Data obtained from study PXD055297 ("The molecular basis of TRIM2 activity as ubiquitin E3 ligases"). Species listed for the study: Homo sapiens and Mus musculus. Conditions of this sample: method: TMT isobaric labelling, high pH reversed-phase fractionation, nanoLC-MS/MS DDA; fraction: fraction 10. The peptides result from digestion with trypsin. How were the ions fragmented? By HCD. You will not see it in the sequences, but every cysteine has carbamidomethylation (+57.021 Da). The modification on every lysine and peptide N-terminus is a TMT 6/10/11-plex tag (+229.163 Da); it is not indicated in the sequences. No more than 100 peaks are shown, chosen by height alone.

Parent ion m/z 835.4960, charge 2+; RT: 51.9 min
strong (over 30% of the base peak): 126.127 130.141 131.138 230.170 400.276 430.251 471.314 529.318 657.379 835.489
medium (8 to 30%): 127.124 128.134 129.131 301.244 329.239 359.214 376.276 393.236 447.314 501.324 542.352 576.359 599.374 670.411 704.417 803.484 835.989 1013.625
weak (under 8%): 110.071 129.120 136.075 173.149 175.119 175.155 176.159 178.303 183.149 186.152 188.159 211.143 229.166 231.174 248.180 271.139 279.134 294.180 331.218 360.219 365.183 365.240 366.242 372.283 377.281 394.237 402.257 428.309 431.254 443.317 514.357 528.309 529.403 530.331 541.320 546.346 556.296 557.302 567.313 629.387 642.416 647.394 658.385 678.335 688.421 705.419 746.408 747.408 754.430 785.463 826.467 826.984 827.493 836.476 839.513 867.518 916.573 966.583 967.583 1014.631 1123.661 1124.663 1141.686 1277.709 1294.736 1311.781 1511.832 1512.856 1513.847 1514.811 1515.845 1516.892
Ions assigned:
126.13	reporter
127.12	reporter
128.13	reporter
129.13	reporter
130.14	reporter
131.14	reporter
183.15	PL-CO internal
211.14	PL internal
230.17	intact tag
231.17	intact tag M+1
331.22	a1
359.21	b1
360.22	b1 M+1
376.28	y1
377.28	y1 M+1
393.24	y6-H2O^2
402.26	a2
430.25	b2
431.25	b2 M+1
447.31	y2
501.32	a3
529.32	b3
567.31	PLVGAE internal
576.36	y3
629.39	y4-H2O
647.39	y4
657.38	b4
658.39	b4 M+1
704.42	y5
705.42	y5 M+1
754.43	b5
785.46	y6-H2O
803.48	y6
826.98	parent-NH3^2
827.49	parent-NH3^2 M+1
867.52	b6
916.57	y7
966.58	b7
967.58	b7 M+1
1013.63	y8
1014.63	y8 M+1
1123.66	y9-H2O
1124.66	y9-NH3
1141.69	y9
1277.71	b11-NH3
1294.74	b11
1311.78	y11
Candidate sequences: {"EAVQPLVGAEAK": 0.99}
Formula: C69[13C]8H130N16[15N]2O22; Calculated mass: 1668.9816 Da; Error: -2.5 ppm; Share of listed intensity explained: 61%; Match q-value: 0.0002; Protein: Solute carrier family 38 member 10 (Slc38a10, Q5I012); Position in protein: 907-918; Taxon: Mus musculus; Neutral mass: 1668.977 Da